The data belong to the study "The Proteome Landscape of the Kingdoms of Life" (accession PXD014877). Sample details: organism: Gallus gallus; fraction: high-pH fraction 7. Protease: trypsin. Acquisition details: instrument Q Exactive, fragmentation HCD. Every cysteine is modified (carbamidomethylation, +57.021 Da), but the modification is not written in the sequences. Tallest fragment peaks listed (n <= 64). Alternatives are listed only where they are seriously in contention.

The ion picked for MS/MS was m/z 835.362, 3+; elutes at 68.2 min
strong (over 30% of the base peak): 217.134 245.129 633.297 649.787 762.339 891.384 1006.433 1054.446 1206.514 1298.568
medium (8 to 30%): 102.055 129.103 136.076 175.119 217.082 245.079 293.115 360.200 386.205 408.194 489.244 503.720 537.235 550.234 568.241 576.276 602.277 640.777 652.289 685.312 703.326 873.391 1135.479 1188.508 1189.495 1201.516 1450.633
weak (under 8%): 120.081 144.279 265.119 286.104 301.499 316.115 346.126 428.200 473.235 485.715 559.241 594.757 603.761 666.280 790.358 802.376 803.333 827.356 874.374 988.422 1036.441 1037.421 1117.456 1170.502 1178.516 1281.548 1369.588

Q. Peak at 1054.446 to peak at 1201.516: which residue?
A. For a gap of 147.070, the match is phenylalanine (F), with residue mass 147.068.

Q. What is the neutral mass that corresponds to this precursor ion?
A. In daltons, 2503.064, from (m/z − 1.00728) × 3.

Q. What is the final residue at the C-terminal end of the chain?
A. That is arginine (R).

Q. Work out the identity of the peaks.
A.
  175.119 y1
  360.200 y3
  489.244 y4
  576.276 y5
  633.297 y6
  762.339 y7
  891.384 y8
  1054.446 y9
  1201.516 y10
  1298.568 y11
  649.787 y11^2
  685.312 y12^2
  1188.508 y21^2
  386.205 b3
  473.235 b4
  602.277 b5
  703.326 b6
  790.358 b7
  1006.433 b9
  503.720 b9^2
  1135.479 b10
  568.241 b10^2
  1206.514 b11
  603.761 b11^2
  652.289 b12^2
  1450.633 b13
  559.241 y5-NH3
  1036.441 y9-H2O
  1037.421 y9-NH3
  1281.548 y11-NH3
  640.777 y11-H2O^2
  873.391 b8-H2O
  874.374 b8-NH3
  988.422 b9-H2O
  1117.456 b10-H2O
  1189.495 b11-NH3
  594.757 b11-H2O^2
  1178.516 a11
  217.082 internal ES
  217.134 internal PF-CO
  245.079 internal DE
  245.129 internal PF
  265.119 internal YE-CO
  293.115 internal YE
  316.115 internal DEA
  346.126 internal ESE
  408.194 internal PFY
  537.235 internal PFYE
  666.280 internal PFYEE
  102.055 imm. E
  120.081 imm. F
  136.076 imm. Y

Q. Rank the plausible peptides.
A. KQESETSTDEAPFYEEGSEGQR, probability 99%

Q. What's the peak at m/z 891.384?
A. The identity of the m/z 891.384 peak is y8: the last 8 residues (EEGSEGQR), charge 1+.

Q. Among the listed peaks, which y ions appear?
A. y1, y3, y4, y5, y6, y7, y8, y9, y10, y11, y12 and y21.

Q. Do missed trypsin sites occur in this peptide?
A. The peptide has 1, after K1.